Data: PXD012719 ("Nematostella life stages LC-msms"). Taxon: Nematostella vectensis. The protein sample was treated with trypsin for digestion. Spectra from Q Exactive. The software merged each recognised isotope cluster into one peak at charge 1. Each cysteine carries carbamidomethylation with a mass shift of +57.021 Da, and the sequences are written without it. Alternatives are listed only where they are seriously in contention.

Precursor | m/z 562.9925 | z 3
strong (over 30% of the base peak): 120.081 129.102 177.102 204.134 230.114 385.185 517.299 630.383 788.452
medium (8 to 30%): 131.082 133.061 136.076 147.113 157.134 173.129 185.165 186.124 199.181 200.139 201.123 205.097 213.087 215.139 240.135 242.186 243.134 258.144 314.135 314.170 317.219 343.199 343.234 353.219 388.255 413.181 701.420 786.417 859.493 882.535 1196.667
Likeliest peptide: IKLIGSSEASAIEAIGK
How sure: 0.99
Modifications: none
Molecular formula: C74H131N19O25
Monoisotopic mass: 1685.9564 Da
Explained intensity: 55%
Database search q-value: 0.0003
Organism: Nematostella vectensis
Stretches of unproven order: I1-K2, L3-E8
Annotated peaks:
230.11 internal ASA
129.10 y1-H2O
630.38 y6
517.30 y5
788.45 y8
204.13 y2
701.42 y7
388.26 y4
242.19 b2
317.22 y3
859.49 y9
147.11 y1
314.17 internal AIE
186.12 y2-H2O
240.14 internal IGS-H2O
343.20 internal ASAI
258.14 internal IGS